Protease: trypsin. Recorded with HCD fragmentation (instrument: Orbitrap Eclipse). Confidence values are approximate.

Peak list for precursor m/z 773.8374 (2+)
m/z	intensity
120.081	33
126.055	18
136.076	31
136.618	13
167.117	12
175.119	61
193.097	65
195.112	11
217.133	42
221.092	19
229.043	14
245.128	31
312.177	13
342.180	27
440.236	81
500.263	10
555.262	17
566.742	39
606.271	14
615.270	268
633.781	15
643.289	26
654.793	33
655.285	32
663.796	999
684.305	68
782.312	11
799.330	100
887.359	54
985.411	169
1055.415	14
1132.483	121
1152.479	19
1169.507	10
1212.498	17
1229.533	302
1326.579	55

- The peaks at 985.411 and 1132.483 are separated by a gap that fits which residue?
  Here the gap is 147.072, a match for phenylalanine (F) with its residue mass of 147.068.

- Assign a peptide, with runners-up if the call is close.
  GYPPFWDEDQHR
Reliability: 99%

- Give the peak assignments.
  * 120.081 = imm F
* 136.076 = imm Y
* 167.117 = int. PP-CO
* 175.119 = y1
* 193.097 = a2
* 195.112 = int. PP
* 217.133 = int. PF-CO
* 221.092 = b2
* 245.128 = int. PF
* 312.177 = y2
* 342.180 = int. PPF
* 440.236 = y3
* 555.262 = y4
* 566.742 = y8++
* 615.270 = y9++
* 643.289 = int. PPFWD
* 654.793 = y10-H2O++
* 655.285 = y10-NH3++
* 663.796 = y10++
* 684.305 = y5
* 782.312 = y6-NH3
* 799.330 = y6
* 985.411 = y7
* 1132.483 = y8
* 1212.498 = y9-NH3
* 1229.533 = y9
* 1326.579 = y10

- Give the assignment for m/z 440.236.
  The signal at m/z 440.236 is annotated y3: the last 3 residues (QHR), charge 1+.